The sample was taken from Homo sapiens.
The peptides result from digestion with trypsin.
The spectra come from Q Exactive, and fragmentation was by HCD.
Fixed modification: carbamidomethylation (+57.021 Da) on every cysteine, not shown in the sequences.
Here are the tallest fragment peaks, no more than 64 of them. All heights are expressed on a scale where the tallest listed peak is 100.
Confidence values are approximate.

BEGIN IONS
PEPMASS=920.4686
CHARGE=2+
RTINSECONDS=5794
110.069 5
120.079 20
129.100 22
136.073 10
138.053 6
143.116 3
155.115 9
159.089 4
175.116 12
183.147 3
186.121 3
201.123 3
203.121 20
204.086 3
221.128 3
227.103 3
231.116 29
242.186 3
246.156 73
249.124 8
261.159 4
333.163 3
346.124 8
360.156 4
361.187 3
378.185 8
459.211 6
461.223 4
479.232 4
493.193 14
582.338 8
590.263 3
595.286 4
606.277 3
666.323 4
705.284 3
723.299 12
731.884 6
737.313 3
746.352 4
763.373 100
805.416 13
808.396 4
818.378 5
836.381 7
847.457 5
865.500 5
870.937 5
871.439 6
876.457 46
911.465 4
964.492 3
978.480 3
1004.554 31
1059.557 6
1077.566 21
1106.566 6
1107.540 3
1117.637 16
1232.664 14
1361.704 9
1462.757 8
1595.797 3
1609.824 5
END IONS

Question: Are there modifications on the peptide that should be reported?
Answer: Negative.

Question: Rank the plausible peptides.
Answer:
#1 VMFTEDLKLPASFDAR	secure, 99%

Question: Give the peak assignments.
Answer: 175.116 [y1], 246.156 [y2], 361.187 [y3], 595.286 [y5], 666.323 [y6], 763.373 [y7], 876.457 [y8], 1004.554 [y9], 1117.637 [y10], 1232.664 [y11], 1361.704 [y12], 1462.757 [y13], 731.884 [y13²⁺], 1609.824 [y14], 805.416 [y14²⁺], 870.937 [y15²⁺], 231.116 [b2], 378.185 [b3], 479.232 [b4], 723.299 [b6], 836.381 [b7], 1077.566 [b9], 746.352 [y7-NH3], 461.223 [b4-H2O], 590.263 [b5-H2O], 818.378 [b7-H2O], 1059.557 [b9-H2O], 203.121 [a2], 808.396 [a7], 911.465 [parent-H2O²⁺], 221.128 [internal FT-CO], 242.186 [internal LK], 249.124 [internal FT], 346.124 [internal TED], 459.211 [internal TEDL], 493.193 [internal FTED], 120.079 [immonium F], 871.439 [y15²⁺+i]

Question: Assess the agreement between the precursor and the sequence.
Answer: The theoretical value, m/z 920.4691, yields a relative error of -0.6 ppm.

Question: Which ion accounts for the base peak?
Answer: m/z 763.373 is y7: the last 7 residues (PASFDAR), charge 1+.

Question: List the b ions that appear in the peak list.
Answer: b2, b3, b4, b6, b7 and b9.

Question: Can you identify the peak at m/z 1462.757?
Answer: It is y13 at m/z 1462.757: the last 13 residues (TEDLKLPASFDAR), charge 1+.